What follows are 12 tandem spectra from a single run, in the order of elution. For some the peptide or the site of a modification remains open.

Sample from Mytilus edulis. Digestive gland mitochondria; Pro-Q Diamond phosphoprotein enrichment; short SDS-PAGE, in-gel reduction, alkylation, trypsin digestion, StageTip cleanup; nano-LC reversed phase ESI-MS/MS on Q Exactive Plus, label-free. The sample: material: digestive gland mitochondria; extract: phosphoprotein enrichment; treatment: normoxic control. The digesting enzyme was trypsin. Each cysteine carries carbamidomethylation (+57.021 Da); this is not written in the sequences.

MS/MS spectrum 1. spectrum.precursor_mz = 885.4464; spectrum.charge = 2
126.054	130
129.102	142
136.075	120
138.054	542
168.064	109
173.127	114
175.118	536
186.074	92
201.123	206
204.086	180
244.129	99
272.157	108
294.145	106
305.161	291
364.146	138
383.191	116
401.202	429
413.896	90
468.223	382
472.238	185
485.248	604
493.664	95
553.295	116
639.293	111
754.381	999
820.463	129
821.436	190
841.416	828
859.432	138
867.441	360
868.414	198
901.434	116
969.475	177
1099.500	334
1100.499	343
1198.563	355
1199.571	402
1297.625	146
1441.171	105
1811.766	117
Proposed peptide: EVTAAVVSEEPPQEQR via the M+1 peak
Confidence in the match: 90%
Modified residues: none
Bonds covered: 6 of 15
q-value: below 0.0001
Organism: Mytilus edulis
Order not shown by the fragments: E1-A4, S8-E10, P11-Q15
Peak assignments: [(175.118, "y1"), (201.123, "a2"), (244.129, "internal TAA"), (272.157, "internal VTA"), (383.191, "b4-H2O"), (401.202, "b4"), (472.238, "b5"), (553.295, "b6-H2O"), (754.381, "y6"), (1099.500, "y9"), (1100.499, "y9 isotope"), (1198.563, "y10"), (1199.571, "y10 isotope"), (1297.625, "y11")]

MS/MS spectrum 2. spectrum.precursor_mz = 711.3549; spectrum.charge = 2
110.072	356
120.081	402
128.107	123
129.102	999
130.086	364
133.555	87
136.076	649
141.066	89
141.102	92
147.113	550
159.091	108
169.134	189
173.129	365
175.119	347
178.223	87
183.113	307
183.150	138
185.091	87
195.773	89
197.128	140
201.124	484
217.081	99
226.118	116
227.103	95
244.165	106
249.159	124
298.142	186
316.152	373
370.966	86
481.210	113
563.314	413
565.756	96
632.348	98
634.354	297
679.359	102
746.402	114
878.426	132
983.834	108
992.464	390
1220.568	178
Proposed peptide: VTDLNDEAPTFAK via the M+1 peak
Confidence in the match: 99%
Modified residues: none
Bonds covered: 7 of 12
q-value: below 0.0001
Order not shown by the fragments: V1-T2, D6-E7, P9-A12
Peak assignments: [(120.081, "imm(F)"), (129.102, "y1-H2O"), (130.086, "y1-NH3"), (147.113, "y1"), (173.129, "a2"), (183.113, "b2-H2O"), (201.124, "b2"), (217.081, "internal TD"), (298.142, "b3-H2O"), (316.152, "b3"), (563.314, "y5"), (634.354, "y6"), (878.426, "y8"), (992.464, "y9"), (1220.568, "y11")]

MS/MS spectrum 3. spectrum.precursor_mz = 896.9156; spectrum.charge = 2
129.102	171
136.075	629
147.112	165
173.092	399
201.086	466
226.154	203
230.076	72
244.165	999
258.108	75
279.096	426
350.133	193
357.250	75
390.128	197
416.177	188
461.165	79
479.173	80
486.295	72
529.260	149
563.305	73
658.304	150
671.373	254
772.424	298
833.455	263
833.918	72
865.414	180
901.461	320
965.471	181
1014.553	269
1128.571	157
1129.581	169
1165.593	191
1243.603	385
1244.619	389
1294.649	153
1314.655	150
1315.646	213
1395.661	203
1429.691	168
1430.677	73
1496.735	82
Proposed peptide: AEYDANN[+0.9840]LETGQEIPK
Confidence in the match: 75%
Other contenders: AEYDAN[+0.9840]NLETGQEIPK 25%
The peaks do not settle the modification site.
Organism: Mytilus edulis
Peak assignments for the leading candidate: [(129.102, "y1-H2O"), (136.075, "imm(Y)"), (147.112, "y1"), (173.092, "a2"), (201.086, "b2"), (226.154, "y2-H2O"), (230.076, "internal NN[+0.9840]"), (244.165, "y2"), (258.108, "internal QE"), (279.096, "internal YD"), (350.133, "internal YDA"), (357.250, "y3"), (416.177, "internal ETGQ"), (461.165, "b4-H2O"), (479.173, "b4"), (486.295, "y4"), (671.373, "y6"), (772.424, "y7"), (901.461, "y8"), (1014.553, "y9"), (1129.581, "y10"), (1243.603, "y11"), (1314.655, "y12"), (1429.691, "y13")]

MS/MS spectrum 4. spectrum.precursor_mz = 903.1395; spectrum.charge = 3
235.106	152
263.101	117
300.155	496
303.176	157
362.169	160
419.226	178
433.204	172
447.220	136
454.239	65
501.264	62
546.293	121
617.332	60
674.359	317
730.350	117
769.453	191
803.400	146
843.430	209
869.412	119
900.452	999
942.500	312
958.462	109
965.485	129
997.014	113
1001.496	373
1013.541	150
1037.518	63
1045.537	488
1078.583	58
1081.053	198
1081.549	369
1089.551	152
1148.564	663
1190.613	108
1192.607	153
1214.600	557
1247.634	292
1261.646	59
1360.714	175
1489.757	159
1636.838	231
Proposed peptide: ALDFVAPGNGKFELVFTPEGGKEQR via the M+1 peak
Confidence in the match: 99%
Modified residues: none
Bonds covered: 17 of 24
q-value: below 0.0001
Organism: Mytilus edulis
Order not shown by the fragments: A1-L2, G8-K11, G21-E23, Q24-R25
Peak assignments: [(235.106, "internal DF-CO"), (263.101, "internal DF"), (300.155, "b3"), (303.176, "y2"), (362.169, "internal DFV"), (419.226, "a4"), (433.204, "internal DFVA"), (447.220, "b4"), (454.239, "internal PGNGK"), (501.264, "y9++"), (546.293, "b5"), (617.332, "b6"), (674.359, "y6"), (803.400, "y7"), (900.452, "y8"), (997.014, "y18++"), (1001.496, "y9"), (1045.537, "b20++"), (1081.053, "y20++"), (1081.549, "y20++ isotope"), (1148.564, "y10"), (1247.634, "y11"), (1261.646, "y23++"), (1360.714, "y12"), (1489.757, "y13"), (1636.838, "y14")]

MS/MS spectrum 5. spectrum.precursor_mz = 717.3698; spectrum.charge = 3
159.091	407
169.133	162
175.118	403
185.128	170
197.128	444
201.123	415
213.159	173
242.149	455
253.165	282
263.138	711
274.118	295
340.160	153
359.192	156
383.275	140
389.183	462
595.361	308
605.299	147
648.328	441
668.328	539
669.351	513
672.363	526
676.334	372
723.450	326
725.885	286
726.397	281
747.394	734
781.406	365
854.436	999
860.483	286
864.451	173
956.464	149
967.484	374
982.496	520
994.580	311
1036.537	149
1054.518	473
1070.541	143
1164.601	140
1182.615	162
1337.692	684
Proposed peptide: LRIPDSGDQLSWLYQETK via the M+1 peak
Confidence in the match: 90%
Modified residues: none
Bonds covered: 8 of 17
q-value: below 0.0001
Order not shown by the fragments: L1-I3, P4-D5, S6-D8, Y14-K18
Peak assignments: [(159.091, "imm(W)"), (253.165, "b2-NH3"), (359.192, "y3-H2O"), (383.275, "b3"), (595.361, "b5"), (648.328, "y10++"), (668.328, "y5"), (676.334, "b12-NH3++"), (781.406, "y6"), (854.436, "b8"), (967.484, "y7"), (982.496, "b9"), (1054.518, "y8"), (1164.601, "b11-H2O"), (1182.615, "b11")]

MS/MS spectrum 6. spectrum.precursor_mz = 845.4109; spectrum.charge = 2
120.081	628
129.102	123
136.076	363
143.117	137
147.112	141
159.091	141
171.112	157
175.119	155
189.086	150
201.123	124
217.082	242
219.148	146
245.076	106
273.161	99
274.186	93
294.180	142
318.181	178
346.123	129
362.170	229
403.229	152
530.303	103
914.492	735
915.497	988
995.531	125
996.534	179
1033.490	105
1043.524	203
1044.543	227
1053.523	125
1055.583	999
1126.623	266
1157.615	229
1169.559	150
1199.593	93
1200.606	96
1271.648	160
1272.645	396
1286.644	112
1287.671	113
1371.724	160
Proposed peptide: WDTCAPESVLAAVGGR via the M+1 peak
Confidence in the match: 85%
Modified residues: only the fixed ones
Bonds covered: 5 of 15
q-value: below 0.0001
Organism: Mytilus edulis
Order not shown by the fragments: W1-T3, P6-L10, A11-G15
Peak assignments: [(159.091, "imm(W)"), (175.119, "y1"), (530.303, "y6"), (1055.583, "y11"), (1126.623, "y12"), (1286.644, "y13")]

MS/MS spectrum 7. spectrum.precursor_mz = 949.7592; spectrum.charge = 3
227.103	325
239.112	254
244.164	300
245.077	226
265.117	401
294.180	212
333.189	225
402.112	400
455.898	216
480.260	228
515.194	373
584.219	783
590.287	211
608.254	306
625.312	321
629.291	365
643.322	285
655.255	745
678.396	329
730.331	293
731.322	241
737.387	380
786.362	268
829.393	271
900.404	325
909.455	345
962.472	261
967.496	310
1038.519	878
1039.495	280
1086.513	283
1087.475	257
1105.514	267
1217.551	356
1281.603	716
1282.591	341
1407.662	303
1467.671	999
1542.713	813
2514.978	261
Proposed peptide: HTFVGTPCWM[+15.9949]APEVMEQVTGYDFK via the M+1 peak
Confidence in the match: 85%
Modified residues: oxidation on M10
Bonds covered: 10 of 23
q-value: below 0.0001
Organism: Mytilus edulis
Order not shown by the fragments: H1-T2, F3-T6, P7-C8, W9-A11, P12-V14, E16-Q17, G20-D22, F23-K24
Peak assignments: [(239.112, "b2"), (294.180, "y2"), (608.254, "b10-H2O++"), (625.312, "b6-H2O"), (629.291, "y5"), (643.322, "b6"), (730.331, "y6"), (829.393, "y7"), (900.404, "b8"), (1086.513, "y9"), (1217.551, "y10"), (1542.713, "y13")]

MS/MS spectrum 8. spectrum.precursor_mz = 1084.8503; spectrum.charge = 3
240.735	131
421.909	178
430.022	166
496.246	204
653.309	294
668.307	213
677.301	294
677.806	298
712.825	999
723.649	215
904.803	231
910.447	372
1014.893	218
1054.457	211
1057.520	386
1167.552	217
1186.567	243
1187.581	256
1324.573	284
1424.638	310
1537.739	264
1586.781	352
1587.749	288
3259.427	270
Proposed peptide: ESIGHYHETLGEALQGTELEFSGLDIDYK via the M+1 peak
Confidence in the match: 90%
Modified residues: none
Bonds covered: 10 of 28
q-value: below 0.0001
Organism: Mytilus edulis
Order not shown by the fragments: E1-T9, G11-E12, G16-L19, S22-L24, D25-K29
Peak assignments: [(653.309, "y5"), (668.307, "b12-H2O++"), (677.301, "b12++"), (677.806, "b12++ isotope"), (712.825, "b13++"), (910.447, "y8"), (1054.457, "b9"), (1057.520, "y9"), (1167.552, "b10"), (1186.567, "y10"), (1424.638, "b13"), (1537.739, "b14"), (1586.781, "y14")]

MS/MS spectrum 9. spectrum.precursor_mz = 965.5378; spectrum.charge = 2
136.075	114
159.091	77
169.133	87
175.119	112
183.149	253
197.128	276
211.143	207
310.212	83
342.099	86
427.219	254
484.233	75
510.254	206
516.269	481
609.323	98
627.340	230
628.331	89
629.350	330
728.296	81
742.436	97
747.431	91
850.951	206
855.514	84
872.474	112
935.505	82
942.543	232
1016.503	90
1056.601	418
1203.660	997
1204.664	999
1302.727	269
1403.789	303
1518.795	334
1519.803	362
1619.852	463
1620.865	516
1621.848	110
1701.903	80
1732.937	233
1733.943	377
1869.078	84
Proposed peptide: VPLTDTVFNSLIIGHFR via the M+1 peak
Confidence in the match: 99%
Modified residues: none
Bonds covered: 13 of 16
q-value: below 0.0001
Order not shown by the fragments: V1-P2, G14-F16
Peak assignments: [(169.133, "a2"), (175.119, "y1"), (183.149, "internal PL-CO"), (197.128, "b2"), (211.143, "internal PL"), (310.212, "b3"), (427.219, "internal PLTD"), (516.269, "y4"), (609.323, "b6-H2O"), (627.340, "b6"), (629.350, "y5"), (742.436, "y6"), (855.514, "y7"), (942.543, "y8"), (1056.601, "y9"), (1203.660, "y10"), (1204.664, "y10 isotope"), (1302.727, "y11"), (1403.789, "y12"), (1518.795, "y13"), (1519.803, "y13 isotope"), (1619.852, "y14"), (1620.865, "y14 isotope"), (1732.937, "y15"), (1733.943, "y15 isotope")]

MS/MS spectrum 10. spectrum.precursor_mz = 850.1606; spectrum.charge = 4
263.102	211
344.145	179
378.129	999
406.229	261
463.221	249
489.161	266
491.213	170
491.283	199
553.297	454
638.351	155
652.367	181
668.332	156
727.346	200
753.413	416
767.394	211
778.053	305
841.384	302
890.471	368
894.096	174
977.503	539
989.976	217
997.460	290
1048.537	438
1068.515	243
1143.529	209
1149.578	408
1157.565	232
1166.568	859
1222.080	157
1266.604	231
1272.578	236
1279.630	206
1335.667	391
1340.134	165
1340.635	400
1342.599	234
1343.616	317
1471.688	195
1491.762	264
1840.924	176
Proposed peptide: VQFDDIFAEPVGTHSFDGVWTASHTVFTGTK via the M+1 peak
Confidence in the match: 85%
Other contenders: VQ[+0.9840]FDDIFAEPVGTHSFDGVWTASHTVFTGTK 5%
A deamidated peptide is hard to tell from a heavier isotope of the unmodified one.
Modified residues: none
Bonds covered: 14 of 30
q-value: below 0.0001
Organism: Mytilus edulis
Order not shown by the fragments: V1-I6, A8-E9, P10-V11, G12-D17, G18-V19, T28-K31
Peak assignments for the leading candidate: [(263.102, "internal FD"), (344.145, "internal DDI"), (378.129, "internal FDD"), (406.229, "y4"), (491.213, "internal FDDI"), (553.297, "y5"), (652.367, "y6"), (668.332, "y12++"), (753.413, "y7"), (778.053, "y22+++"), (890.471, "y8"), (977.503, "y9"), (1048.537, "y10"), (1068.515, "y20++"), (1149.578, "y11"), (1157.565, "y22-H2O++"), (1166.568, "y22++"), (1222.080, "y23-H2O++"), (1266.604, "y24++"), (1335.667, "y12"), (1340.134, "y25++"), (1340.635, "y25++ isotope"), (1491.762, "y14")]

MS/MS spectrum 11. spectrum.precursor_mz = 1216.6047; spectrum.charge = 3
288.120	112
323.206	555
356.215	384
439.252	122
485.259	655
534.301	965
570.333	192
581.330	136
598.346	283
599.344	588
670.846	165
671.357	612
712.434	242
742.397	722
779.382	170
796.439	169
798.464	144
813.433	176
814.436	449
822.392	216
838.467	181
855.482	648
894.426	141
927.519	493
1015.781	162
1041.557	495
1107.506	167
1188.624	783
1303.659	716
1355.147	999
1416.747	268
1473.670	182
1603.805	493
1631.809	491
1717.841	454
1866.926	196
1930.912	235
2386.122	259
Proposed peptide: VTGEPIVENPPKPETEPDDWLDFWLAHPVYR via the M+1 peak
Confidence in the match: 85%
Modified residues: none
Bonds covered: 10 of 30
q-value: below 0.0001
Organism: Mytilus edulis
Order not shown by the fragments: V1-K12, P13-E16, P17-W20, P28-R31
Peak assignments: [(288.120, "internal TGE"), (323.206, "internal PPK"), (439.252, "internal EPIV"), (534.301, "y4"), (671.357, "y5"), (742.397, "y6"), (838.467, "y7-NH3"), (855.482, "y7"), (1041.557, "y8"), (1107.506, "b20-NH3++"), (1188.624, "y9"), (1303.659, "y10"), (1416.747, "y11"), (1717.841, "b16"), (2386.122, "y19")]

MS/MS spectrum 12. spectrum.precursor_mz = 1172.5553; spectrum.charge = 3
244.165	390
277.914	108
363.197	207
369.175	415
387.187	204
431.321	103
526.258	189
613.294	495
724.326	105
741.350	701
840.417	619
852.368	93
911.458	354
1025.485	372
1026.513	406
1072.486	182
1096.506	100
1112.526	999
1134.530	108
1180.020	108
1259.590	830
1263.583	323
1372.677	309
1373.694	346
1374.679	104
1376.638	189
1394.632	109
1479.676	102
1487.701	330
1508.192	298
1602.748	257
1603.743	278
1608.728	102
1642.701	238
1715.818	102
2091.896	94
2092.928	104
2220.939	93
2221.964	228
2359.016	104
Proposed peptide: AVESLGGLSTQLHECDTLDDLFSNAVQSYSTR via the M+2 peak
Confidence in the match: 65%
Other contenders: AVESLGGLSTQ[+0.9840]LHECDTLDDLFSNAVQSYSTR via the M+1 peak 30%
A deamidated peptide is hard to tell from a heavier isotope of the unmodified one.
Organism: Mytilus edulis
Peak assignments for the leading candidate: [(363.197, "y3"), (369.175, "b4-H2O"), (387.187, "b4"), (526.258, "y4"), (613.294, "y5"), (724.326, "y6-NH3"), (741.350, "y6"), (840.417, "y7"), (911.458, "y8"), (1025.485, "y9"), (1026.513, "b11-NH3"), (1112.526, "y10"), (1259.590, "y11"), (1372.677, "y12"), (1487.701, "y13"), (1602.748, "y14"), (1603.743, "y14 isotope"), (1715.818, "y15"), (2091.896, "y18"), (2220.939, "y19")]